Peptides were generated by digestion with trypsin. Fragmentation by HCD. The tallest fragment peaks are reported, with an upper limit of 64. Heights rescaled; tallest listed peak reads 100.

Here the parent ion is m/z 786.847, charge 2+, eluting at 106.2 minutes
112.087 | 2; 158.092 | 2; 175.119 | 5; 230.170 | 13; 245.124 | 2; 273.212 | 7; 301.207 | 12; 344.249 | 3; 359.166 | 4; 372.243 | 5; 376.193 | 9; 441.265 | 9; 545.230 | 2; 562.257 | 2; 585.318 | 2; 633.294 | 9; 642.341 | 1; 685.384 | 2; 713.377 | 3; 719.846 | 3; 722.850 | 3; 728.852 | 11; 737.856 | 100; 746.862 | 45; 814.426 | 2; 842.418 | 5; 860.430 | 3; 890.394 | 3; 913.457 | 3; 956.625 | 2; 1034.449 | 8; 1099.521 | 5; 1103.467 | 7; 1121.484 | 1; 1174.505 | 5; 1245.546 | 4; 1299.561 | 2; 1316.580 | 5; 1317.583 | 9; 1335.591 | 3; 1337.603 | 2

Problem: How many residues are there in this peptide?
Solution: Number of residues: 15.

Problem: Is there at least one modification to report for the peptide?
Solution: Yes. What should be reported: a TMT 6/10/11-plex tag on the N-terminus and phosphorylation on S3.

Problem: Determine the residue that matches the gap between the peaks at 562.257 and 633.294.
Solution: Gap of 71.037 observed, consistent with residue mass 71.037 for alanine (A).

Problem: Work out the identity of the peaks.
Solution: 175.119 -> y1+, 376.193 -> y4+, 562.257 -> y6+, 633.294 -> y7+, 890.394 -> y10+, 1034.449 -> y12+, 301.207 -> b1+, 372.243 -> b2+, 158.092 -> y1-NH3+, 245.124 -> y2-NH3+, 359.166 -> y4-NH3+, 545.230 -> y6-NH3+, 1103.467 -> y13-H3PO4+, 1174.505 -> y14-H3PO4+, 441.265 -> b3-H3PO4+, 585.318 -> b5-H3PO4+, 642.341 -> b6-H3PO4+, 713.377 -> b7-H3PO4+, 842.418 -> b8-H3PO4+, 913.457 -> b9-H3PO4+, 1099.521 -> b11-H3PO4+, 273.212 -> a1+, 344.249 -> a2+, 737.856 -> precursor-H3PO4++, 112.087 -> imm(R-NH3), 230.170 -> tag ion

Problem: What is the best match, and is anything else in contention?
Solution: [+229.1629]-AAS[+79.9663]GSGAEAGEGGSR
Conf.: high